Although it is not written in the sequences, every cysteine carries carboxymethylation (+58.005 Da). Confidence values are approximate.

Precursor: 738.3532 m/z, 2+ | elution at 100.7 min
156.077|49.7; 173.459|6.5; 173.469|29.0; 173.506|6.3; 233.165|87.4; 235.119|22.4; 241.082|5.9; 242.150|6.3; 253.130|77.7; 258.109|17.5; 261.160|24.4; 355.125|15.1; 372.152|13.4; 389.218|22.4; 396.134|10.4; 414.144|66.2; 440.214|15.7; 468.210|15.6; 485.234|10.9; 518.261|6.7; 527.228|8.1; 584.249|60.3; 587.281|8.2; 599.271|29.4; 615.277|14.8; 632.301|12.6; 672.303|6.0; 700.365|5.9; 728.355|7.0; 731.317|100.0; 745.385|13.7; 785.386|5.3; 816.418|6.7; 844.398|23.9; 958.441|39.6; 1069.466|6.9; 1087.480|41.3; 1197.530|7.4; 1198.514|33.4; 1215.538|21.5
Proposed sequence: FIQENIFGICPH, probability 99%
Modifications: only the fixed ones | Elemental formula: C68H98N16O19S | Theoretical neutral mass: 1474.6915 Da | Share of listed intensity explained: 86% | Cleavages seen: 10 of 11 | Measured neutral mass: 1474.692 Da | Peptide ends: one end was not made by the enzyme
Peak assignments:
156.077|49.7 = y1; 173.459|6.5 = unknown; 173.469|29.0 = unknown; 173.506|6.3 = unknown; 233.165|87.4 = a2; 235.119|22.4 = y2-H2O; 241.082|5.9 = unknown; 242.150|6.3 = internal IQ; 253.130|77.7 = y2; 258.109|17.5 = internal QE; 261.160|24.4 = b2; 355.125|15.1 = unknown; 372.152|13.4 = internal QEN; 389.218|22.4 = b3; 396.134|10.4 = y3-H2O; 414.144|66.2 = y3; 440.214|15.7 = unknown; 468.210|15.6 = unknown; 485.234|10.9 = internal IQEN; 518.261|6.7 = b4; 527.228|8.1 = y4; 584.249|60.3 = y5; 587.281|8.2 = unknown; 599.271|29.4 = y10-H2O^2+; 615.277|14.8 = b5-NH3; 632.301|12.6 = b5; 672.303|6.0 = unknown; 700.365|5.9 = unknown; 728.355|7.0 = b6-NH3; 731.317|100.0 = y6; 745.385|13.7 = b6; 785.386|5.3 = unknown; 816.418|6.7 = unknown; 844.398|23.9 = y7; 958.441|39.6 = y8; 1069.466|6.9 = unknown; 1087.480|41.3 = y9; 1197.530|7.4 = y10-H2O; 1198.514|33.4 = y10-NH3; 1215.538|21.5 = y10

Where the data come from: The sample derives from Sus scrofa. The sample: material: vocal fold; treatment: decellularized. The proteins were cleaved with trypsin. The spectra were recorded on Orbitrap Fusion.